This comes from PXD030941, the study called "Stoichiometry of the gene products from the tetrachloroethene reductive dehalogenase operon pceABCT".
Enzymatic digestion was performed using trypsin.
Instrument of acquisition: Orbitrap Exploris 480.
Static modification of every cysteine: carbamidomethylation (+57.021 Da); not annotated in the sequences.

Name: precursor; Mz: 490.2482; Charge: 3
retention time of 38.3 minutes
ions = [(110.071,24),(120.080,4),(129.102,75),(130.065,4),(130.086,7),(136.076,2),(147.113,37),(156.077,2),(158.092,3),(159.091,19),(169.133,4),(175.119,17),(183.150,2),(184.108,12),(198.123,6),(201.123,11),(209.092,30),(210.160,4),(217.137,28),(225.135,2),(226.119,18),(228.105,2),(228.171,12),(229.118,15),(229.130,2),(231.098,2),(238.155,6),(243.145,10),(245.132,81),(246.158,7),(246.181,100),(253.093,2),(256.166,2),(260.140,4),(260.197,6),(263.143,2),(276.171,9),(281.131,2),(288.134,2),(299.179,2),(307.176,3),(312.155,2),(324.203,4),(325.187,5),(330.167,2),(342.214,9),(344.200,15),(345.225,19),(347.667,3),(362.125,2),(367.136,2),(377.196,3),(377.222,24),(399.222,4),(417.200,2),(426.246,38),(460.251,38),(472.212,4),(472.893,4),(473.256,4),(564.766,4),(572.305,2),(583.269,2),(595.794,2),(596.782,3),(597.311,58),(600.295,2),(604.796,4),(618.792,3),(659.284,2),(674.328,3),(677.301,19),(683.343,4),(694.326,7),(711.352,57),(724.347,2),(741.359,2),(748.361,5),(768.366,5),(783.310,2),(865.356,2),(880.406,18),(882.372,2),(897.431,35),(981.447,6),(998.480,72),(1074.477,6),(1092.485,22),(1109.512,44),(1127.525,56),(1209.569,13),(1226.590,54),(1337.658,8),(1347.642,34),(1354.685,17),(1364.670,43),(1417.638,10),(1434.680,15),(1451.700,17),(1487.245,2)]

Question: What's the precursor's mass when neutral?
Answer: 1467.723 Da, i.e. (m/z − 1.00728) × 3.

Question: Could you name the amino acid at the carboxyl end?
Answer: Residue: arginine (R).

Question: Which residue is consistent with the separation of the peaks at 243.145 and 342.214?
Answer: Observed difference: 99.069. Matching residue: valine (V). Residue mass: 99.068.

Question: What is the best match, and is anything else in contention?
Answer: NKVETWNHDVAR, probability 99%

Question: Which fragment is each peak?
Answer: 110.071 = immonium H, 158.092 = y1-NH3, 159.091 = immonium W, 175.119 = y1, 201.123 = int VE-CO, 225.135 = b2-H2O, 226.119 = b2-NH3, 228.171 = int KV, 229.118 = int VE, 229.130 = y2-NH3, 231.098 = int ET, 243.145 = b2, 246.158 = y2, 253.093 = int HD, 260.140 = int TW-CO, 288.134 = int TW, 312.155 = int VET-H2O, 324.203 = b3-H2O, 325.187 = b3-NH3, 330.167 = int VET, 342.214 = b3, 345.225 = y3, 347.667 = y6-NH3++, 367.136 = int NHD, 460.251 = y4, 572.305 = b5, 597.311 = y5, 604.796 = y10-H2O++, 694.326 = y6-NH3, 711.352 = y6, 741.359 = b6-NH3, 880.406 = y7-NH3, 897.431 = y7, 981.447 = y8-NH3, 998.480 = y8, 1109.512 = y9-H2O, 1127.525 = y9, 1209.569 = y10-NH3, 1226.590 = y10, 1337.658 = y11-NH3, 1354.685 = y11

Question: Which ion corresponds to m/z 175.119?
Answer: Ion y1 is the peak at m/z 175.119: the last residue (R), charge 1+.

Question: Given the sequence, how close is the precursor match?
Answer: We calculate m/z 490.2479, so the error is +0.6 ppm.

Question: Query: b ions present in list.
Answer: b2, b3 and b5.